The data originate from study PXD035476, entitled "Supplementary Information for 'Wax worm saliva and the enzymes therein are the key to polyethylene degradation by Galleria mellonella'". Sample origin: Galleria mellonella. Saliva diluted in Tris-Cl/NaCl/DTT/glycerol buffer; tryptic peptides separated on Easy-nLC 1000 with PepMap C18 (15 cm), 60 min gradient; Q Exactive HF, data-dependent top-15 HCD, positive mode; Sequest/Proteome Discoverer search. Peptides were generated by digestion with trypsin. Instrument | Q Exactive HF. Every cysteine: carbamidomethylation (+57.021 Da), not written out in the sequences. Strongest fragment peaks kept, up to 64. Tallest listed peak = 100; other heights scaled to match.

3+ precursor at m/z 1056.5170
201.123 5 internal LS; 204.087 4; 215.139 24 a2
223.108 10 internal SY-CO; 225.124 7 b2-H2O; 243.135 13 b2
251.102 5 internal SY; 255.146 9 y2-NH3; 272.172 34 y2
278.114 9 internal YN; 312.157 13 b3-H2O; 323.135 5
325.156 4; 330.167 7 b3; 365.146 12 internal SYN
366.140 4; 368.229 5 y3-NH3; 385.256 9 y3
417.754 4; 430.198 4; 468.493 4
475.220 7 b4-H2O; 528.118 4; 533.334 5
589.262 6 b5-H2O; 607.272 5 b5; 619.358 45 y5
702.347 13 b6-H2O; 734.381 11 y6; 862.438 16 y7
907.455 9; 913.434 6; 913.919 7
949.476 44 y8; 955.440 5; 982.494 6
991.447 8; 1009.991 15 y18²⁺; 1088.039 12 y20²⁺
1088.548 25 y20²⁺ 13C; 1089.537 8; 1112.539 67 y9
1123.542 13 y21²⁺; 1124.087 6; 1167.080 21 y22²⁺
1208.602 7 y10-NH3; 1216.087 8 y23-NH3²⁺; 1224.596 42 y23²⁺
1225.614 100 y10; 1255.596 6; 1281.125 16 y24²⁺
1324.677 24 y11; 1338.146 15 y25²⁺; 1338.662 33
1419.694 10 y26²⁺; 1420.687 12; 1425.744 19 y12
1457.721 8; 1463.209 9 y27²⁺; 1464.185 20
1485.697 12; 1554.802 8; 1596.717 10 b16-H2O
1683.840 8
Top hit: ELSYNIDSAGVGGTVEQTVIYSQDSFLPR with a sodium ion in place of a proton (+21.982 Da); the site is not settled (high)
From protein: Apolipophorin isoform X1 (LOC113521068, A0A6J1X726)
Protein's organism: Galleria mellonella
Observed mass: 3166.529 Da